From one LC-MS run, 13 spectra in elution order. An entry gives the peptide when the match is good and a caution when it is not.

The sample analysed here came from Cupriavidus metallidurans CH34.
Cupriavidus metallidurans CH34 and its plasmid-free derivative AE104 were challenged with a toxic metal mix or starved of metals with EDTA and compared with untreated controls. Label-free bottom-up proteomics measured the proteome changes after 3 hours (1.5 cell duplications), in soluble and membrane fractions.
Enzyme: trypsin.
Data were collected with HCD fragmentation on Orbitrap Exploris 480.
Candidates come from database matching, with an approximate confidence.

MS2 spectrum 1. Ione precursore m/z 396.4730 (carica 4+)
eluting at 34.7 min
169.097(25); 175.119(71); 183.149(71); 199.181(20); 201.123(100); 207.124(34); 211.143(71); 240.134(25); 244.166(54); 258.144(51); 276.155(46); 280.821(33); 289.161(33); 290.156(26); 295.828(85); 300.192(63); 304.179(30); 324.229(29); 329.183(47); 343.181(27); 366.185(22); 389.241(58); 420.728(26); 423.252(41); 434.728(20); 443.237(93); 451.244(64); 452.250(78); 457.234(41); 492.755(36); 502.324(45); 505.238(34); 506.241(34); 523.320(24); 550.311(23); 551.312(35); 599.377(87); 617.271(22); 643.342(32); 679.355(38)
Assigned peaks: a2 = 201.123, y2-18 = 258.144, y2 = 276.155, y5(2+) = 300.192, internal PLL = 324.229, y3 = 389.241, internal HK[Carbamidomethyl]GA = 451.244, b8(2+) = 457.234, b9(2+) = 492.755, y4 = 502.324, y5 = 599.377, b6 = 679.355
Proposed peptides:
#1 DLHK[Carbamidomethyl]GAPHAPLLEK (25%)
#2 DLH[Carbamidomethyl]KGAPHAPLLEK (5%)
#3 other (70%)
The fragments leave the site open.
Neutral mass: 1581.863 Da

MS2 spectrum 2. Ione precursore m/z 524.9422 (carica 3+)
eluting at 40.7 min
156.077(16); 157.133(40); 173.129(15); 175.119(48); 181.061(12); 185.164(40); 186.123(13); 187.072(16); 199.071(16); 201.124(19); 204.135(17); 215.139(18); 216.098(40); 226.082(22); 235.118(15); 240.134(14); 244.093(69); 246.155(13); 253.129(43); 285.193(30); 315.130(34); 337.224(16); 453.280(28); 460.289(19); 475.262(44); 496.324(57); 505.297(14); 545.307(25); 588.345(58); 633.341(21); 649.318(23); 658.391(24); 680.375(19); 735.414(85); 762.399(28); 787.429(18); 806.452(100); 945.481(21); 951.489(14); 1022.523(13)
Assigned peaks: a2 = 157.133, y1 = 175.119, a3 = 285.193, y4 = 460.289, y6 = 680.375, y9 = 951.489, y10 = 1022.523
Proposed peptides:
#1 AIQTHAEAAGYSVVR (80%)
#2 other (20%)
Neutral mass: 1571.805 Da

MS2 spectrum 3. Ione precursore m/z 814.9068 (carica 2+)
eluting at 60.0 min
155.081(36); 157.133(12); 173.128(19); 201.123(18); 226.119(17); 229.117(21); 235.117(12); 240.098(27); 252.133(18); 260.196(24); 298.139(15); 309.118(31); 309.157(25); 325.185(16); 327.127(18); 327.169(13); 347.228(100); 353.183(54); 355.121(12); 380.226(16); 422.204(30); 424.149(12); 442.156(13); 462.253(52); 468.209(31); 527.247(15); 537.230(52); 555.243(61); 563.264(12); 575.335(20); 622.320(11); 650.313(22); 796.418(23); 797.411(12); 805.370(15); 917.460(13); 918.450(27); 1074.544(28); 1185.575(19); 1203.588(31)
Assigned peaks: b2 = 155.081, b3 = 226.119, b4-18 = 309.157, b4 = 327.169, y5 = 563.264, y7 = 805.370, y8 = 918.450, y10 = 1074.544, y11-18 = 1185.575, y11 = 1203.588
Proposed peptides:
#1 GPATVEGVLNQDATQ[Deamidated]K (75%)
#2 GPATVEGVLN[Deamidated]QDATQK (20%)
The fragments leave the site open.
Neutral mass: 1627.799 Da

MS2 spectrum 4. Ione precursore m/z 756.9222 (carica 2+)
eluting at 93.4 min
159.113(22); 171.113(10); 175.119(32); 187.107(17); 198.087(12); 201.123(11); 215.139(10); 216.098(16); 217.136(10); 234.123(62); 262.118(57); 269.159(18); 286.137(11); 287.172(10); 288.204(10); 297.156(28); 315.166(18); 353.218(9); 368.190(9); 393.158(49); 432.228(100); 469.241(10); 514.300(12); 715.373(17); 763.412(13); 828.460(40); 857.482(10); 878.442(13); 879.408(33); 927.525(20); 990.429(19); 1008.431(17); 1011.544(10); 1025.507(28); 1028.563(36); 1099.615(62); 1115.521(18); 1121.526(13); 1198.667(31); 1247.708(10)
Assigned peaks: y1 = 175.119, b3-18 = 198.087, b3 = 216.098, a4 = 287.172, y2 = 288.204, b4-18 = 297.156, b4 = 315.166, y4 = 514.300, y6 = 715.373, y7 = 828.460, y8 = 927.525, y9-17 = 1011.544, y10 = 1099.615
Proposed peptides:
#1 GGTVVATVLNSPELR (99%)
Calculated mass: 1511.8308 Da; Intensity explained: 31%; Backbone bonds with an ion: 9 of 14; Neutral mass: 1511.830 Da; Order taken from the database: G1-T3, A6-T7, N10-S11, P12-E13

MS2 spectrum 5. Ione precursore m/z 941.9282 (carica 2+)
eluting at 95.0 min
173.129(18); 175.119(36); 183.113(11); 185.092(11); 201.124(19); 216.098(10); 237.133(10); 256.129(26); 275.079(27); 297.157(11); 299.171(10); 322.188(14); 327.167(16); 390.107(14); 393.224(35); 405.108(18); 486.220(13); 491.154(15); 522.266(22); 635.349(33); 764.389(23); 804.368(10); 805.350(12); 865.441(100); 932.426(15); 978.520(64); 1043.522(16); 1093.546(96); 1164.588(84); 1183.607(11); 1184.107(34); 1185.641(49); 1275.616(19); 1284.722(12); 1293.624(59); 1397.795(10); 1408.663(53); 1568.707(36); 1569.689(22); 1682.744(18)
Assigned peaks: a2 = 173.129, y1 = 175.119, b2-18 = 183.113, b2 = 201.124, internal TN = 216.098, internal NC[Carbamidomethyl] = 275.079, b3-18 = 297.157, y2 = 322.188, internal NC[Carbamidomethyl]D = 390.107, y3 = 393.224, internal C[Carbamidomethyl]DE = 405.108, internal TNC[Carbamidomethyl]D = 491.154, y4 = 522.266, y5 = 635.349, y6 = 764.389, y7 = 865.441, y8 = 978.520, y9 = 1093.546, y10 = 1164.588, y11-18 = 1275.616, y11 = 1293.624, y12 = 1408.663, y13 = 1568.707, y14 = 1682.744
Proposed peptides:
#1 VTNC[Carbamidomethyl]DEADITELEAFR (99%)
Calculated mass: 1881.8415 Da; Intensity explained: 75%; Backbone bonds with an ion: 14 of 15; Neutral mass: 1881.842 Da; Order taken from the database: V1-T2

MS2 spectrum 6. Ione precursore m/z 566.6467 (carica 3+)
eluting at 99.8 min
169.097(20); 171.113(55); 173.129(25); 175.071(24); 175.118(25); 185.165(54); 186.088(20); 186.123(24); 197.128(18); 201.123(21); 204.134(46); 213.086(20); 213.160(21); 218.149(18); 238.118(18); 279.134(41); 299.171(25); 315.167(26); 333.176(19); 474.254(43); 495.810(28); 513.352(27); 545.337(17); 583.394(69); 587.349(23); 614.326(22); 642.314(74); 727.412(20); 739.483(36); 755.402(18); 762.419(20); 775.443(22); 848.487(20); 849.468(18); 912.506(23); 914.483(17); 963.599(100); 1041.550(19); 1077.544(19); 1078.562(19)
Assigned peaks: b2 = 171.113, y2-18 = 186.123, y2 = 204.134, b3 = 299.171, y3-18 = 315.167, y3 = 333.176, y14-18(2+) = 755.402, parent(2+) = 849.468
Proposed peptides:
#1 LGQLAGN[Deamidated]HFLTIVEGK (50%)
#2 other (50%)
Neutral mass: 1696.918 Da

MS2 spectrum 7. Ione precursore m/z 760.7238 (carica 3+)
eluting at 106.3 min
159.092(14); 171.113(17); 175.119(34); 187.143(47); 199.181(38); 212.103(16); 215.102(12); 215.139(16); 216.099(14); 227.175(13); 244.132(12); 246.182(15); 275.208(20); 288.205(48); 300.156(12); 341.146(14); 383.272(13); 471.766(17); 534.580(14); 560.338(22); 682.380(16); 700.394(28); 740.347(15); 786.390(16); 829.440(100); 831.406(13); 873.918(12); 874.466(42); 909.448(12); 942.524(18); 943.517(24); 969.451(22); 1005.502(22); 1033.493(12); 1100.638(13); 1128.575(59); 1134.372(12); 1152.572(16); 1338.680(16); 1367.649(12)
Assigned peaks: internal GI = 171.113, internal LT-28 = 187.143, internal LL-28 = 199.181, internal LT = 215.139, internal LL = 227.175, y2 = 275.208, internal IAD = 300.156, b3 = 383.272, b8(2+) = 471.766, y5 = 560.338, b6-18 = 682.380, b6 = 700.394, y7-17 = 786.390, b7 = 829.440, y8 = 874.466, b8 = 942.524, y9 = 1005.502, b10 = 1128.575, y10 = 1152.572
Proposed peptides:
#1 RLLTTDEIADFMAQN[Deamidated]GIDKK (90%)
Calculated mass: 2279.1467 Da; Intensity explained: 60%; Backbone bonds with an ion: 9 of 19; Neutral mass: 2279.150 Da; Order taken from the database: R1-L3, T4-D6, A9-D10, A13-N15, G16-D18

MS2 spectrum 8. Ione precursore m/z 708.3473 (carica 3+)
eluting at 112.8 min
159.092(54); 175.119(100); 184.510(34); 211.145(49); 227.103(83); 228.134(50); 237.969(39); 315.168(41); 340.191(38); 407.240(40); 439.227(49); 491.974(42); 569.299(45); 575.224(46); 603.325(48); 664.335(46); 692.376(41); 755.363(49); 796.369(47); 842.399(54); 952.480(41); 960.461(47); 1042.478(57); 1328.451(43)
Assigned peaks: W immonium = 159.092, y1 = 175.119, b2 = 211.145, internal PE = 227.103, internal GGL = 228.134, b3 = 340.191, y4 = 569.299, y11(2+) = 664.335, y5 = 755.363, b9 = 796.369, y6 = 842.399, y8 = 1042.478
Proposed peptides:
#1 LPEIN[Deamidated]GGGGLTAAESWAWHR (85%)
#2 other (15%)
Calculated mass: 2122.0232 Da; Intensity explained: 57%; Backbone bonds with an ion: 8 of 19; Neutral mass: 2122.020 Da; Order taken from the database: L1-P2, I4-G9, L10-A12, A13-E14, A17-H19

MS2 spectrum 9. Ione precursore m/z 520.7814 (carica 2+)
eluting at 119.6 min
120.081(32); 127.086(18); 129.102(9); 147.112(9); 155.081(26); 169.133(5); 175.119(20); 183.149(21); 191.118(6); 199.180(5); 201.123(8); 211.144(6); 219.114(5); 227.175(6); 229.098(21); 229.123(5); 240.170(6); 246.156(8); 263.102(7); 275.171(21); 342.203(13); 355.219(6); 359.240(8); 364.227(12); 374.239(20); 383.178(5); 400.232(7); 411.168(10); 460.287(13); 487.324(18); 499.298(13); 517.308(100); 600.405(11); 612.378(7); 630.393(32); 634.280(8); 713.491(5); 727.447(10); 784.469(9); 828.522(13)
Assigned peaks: internal GP-28 = 127.086, internal GP = 155.081, y1 = 175.119, internal PL-28 = 183.149, internal PL = 211.144, a2 = 229.098, y2 = 246.156, y7-18(2+) = 355.219, y3 = 359.240, y7(2+) = 364.227, b4 = 411.168, y4 = 460.287, y5-18 = 499.298, y5 = 517.308, y6-18 = 612.378, y6 = 630.393, y7 = 727.447, y8 = 784.469
Proposed peptides:
#1 C[Pyro-carbamidomethyl]IGPLGTLAR (75%)
#2 other (25%)
Neutral mass: 1039.548 Da

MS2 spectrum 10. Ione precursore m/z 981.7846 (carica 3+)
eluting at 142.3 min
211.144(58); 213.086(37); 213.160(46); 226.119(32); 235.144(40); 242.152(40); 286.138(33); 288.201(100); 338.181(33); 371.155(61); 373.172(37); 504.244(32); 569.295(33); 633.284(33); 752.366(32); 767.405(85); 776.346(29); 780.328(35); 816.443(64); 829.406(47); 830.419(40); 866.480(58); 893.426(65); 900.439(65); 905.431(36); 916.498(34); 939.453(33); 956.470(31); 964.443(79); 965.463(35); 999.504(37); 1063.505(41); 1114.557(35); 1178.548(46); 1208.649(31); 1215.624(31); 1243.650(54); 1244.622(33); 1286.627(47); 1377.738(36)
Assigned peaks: y2 = 288.201, b5 = 504.244, y5 = 633.284, y6 = 780.328, y7-64 = 829.406, y7 = 893.426, b10 = 905.431, y8 = 964.443, b12 = 1063.505, y10 = 1178.548, y12-64 = 1286.627
Proposed peptides:
#1 ADIGFAMGAAGTDTAIETADVALM[Oxidation]DDDLR as its M+1 isotope (90%)
Calculated mass: 2941.3321 Da; Intensity explained: 32%; Backbone bonds with an ion: 9 of 28; Neutral mass: 2942.332 Da (M+1 peak); Order taken from the database: A1-F5, A6-A10, G11-T12, D13-A19, D20-V21, L28-R29

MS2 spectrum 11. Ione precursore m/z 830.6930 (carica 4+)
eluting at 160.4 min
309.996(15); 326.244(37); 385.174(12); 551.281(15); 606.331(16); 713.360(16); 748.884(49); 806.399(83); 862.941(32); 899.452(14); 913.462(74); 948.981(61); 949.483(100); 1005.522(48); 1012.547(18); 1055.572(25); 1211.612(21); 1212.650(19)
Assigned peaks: b3 = 326.244, y13(2+) = 713.360, y14(2+) = 748.884, y15(2+) = 806.399, y16(2+) = 862.941, y9 = 899.452, y17(2+) = 913.462, y18(2+) = 948.981, y18(2+) M+1 = 949.483, y19(2+) = 1005.522, b10 = 1012.547
Proposed peptides:
#1 IVLLGWSN[Deamidated]GAQAVLATIDASRPWPGGTPTVDR (85%)
#2 other (15%)
Calculated mass: 3318.7361 Da; Intensity explained: 81%; Backbone bonds with an ion: 10 of 31; Neutral mass: 3318.743 Da; Order taken from the database: I1-L3, L4-A10, Q11-V13, S20-W23, P24-R32

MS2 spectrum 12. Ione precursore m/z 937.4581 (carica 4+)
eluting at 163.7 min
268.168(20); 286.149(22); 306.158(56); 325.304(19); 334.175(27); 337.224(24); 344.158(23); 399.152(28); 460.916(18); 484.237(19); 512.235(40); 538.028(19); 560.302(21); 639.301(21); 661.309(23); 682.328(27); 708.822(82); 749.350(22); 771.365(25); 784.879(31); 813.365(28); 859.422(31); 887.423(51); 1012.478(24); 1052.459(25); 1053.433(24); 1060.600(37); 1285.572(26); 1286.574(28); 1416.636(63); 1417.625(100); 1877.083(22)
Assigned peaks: y2 = 306.158, internal LYG = 334.175, internal PADD = 399.152, b9-17(2+) = 484.237, internal PADDL = 512.235, y12(2+) = 708.822, b14(2+) = 749.350, b15(2+) = 784.879, a8 = 859.422, b8 = 887.423, b12 = 1285.572, b12 M+1 = 1286.574, y12 = 1416.636
Proposed peptides:
#1 SRDGEQTIPADDLVALYGLVSEPGPIAQWDMDMR as its M+1 isotope (60%)
#2 other (40%)
Neutral mass: 3745.803 Da (M+1 peak)

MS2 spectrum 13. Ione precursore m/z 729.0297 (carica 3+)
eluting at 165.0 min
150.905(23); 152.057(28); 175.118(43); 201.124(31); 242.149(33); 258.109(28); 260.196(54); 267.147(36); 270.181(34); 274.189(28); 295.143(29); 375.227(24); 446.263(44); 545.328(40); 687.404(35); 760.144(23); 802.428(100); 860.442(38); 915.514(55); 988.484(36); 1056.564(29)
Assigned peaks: internal SI = 201.124, internal AAV = 242.149, internal DAA = 258.109, y2 = 260.196, a2 = 267.147, b2 = 295.143, y3 = 375.227, y4 = 446.263, y5 = 545.328, y7 = 687.404, y8 = 802.428, y9 = 915.514
Proposed peptides:
#1 FFETIEN[Deamidated]GMSILDAAVADLK (90%)
Calculated mass: 2184.0660 Da; Intensity explained: 64%; Backbone bonds with an ion: 8 of 19; Neutral mass: 2184.067 Da; Order taken from the database: E3-I11, L19-K20